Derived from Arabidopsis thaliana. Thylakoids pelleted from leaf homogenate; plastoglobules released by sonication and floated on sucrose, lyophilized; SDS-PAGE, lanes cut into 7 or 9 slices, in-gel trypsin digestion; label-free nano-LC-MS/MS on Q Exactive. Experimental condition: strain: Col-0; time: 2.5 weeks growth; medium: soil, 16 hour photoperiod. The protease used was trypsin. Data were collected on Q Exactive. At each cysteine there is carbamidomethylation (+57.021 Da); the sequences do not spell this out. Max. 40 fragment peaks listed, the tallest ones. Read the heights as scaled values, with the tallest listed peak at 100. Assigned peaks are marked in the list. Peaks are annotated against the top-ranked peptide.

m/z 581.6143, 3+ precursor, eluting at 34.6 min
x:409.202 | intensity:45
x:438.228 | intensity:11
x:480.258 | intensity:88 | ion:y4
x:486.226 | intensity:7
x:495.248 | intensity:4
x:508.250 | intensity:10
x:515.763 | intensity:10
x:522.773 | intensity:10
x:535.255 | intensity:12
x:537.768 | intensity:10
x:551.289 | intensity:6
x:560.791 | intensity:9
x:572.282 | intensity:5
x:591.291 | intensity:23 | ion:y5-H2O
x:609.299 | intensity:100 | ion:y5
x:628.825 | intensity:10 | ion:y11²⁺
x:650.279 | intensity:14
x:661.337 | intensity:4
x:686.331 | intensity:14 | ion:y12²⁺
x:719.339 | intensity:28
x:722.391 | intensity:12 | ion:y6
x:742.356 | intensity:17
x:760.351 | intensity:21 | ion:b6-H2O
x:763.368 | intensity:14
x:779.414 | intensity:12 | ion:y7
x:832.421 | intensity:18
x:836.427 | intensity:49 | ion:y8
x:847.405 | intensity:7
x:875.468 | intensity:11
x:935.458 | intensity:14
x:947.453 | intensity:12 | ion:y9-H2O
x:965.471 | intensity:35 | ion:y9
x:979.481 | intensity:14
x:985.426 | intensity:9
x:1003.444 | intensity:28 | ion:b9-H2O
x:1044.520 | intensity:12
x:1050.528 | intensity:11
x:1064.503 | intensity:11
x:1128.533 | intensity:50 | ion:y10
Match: EEIDKYEGGLEAFSR
Conf.: 0.99
Close rivals: none
Mods: none | Share of listed intensity explained: 58% | Neutral mass: 1741.821 Da | Order not fixed by the main ion series: E1-I3, A12-R15